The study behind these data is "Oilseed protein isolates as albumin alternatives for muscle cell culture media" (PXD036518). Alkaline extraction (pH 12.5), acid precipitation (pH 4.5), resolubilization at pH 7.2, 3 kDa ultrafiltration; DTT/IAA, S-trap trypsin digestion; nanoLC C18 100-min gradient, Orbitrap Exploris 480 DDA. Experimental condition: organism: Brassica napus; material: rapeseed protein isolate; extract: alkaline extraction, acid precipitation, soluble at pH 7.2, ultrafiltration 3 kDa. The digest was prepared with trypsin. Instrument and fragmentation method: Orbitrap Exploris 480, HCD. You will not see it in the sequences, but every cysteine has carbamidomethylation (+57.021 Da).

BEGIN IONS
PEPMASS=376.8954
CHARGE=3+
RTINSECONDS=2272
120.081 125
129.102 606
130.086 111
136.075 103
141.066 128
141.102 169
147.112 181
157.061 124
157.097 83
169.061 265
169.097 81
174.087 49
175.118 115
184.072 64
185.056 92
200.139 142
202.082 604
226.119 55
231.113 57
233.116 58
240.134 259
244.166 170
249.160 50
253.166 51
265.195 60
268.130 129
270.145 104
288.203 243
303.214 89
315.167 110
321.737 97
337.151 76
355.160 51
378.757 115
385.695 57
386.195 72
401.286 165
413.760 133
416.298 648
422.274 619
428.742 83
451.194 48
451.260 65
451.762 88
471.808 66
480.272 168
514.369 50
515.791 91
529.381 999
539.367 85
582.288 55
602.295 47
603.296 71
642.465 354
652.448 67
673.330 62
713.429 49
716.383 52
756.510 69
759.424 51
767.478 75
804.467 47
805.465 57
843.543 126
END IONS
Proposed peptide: EGVSNIILRK
Reliability: firm, 99%
Also possible: none
Elemental formula: C49H89N15O15; Calculated mass: 1127.6663 Da; Mass error: -1.7 ppm; Intensity explained: 62%; Neutral mass: 1127.664 Da
Peak identities: y1-H2O = 129.102, y1-NH3 = 130.086, y1 = 147.112, internal-GV = 157.097, b2-H2O = 169.061, internal-SN-CO = 174.087, internal-SN-H2O = 184.072, y3-NH3 2+ = 200.139, internal-SN = 202.082, y4 2+ = 265.195, b3-H2O = 268.130, y2 = 303.214, internal-SNI = 315.167, y5 2+ = 321.737, b4-H2O = 355.160, y6 2+ = 378.757, y7-NH3 2+ = 413.760, y3 = 416.298, y7 2+ = 422.274, y8 2+ = 471.808, y4 = 529.381, b6-H2O = 582.288, y5 = 642.465, y6 = 756.510, y7 = 843.543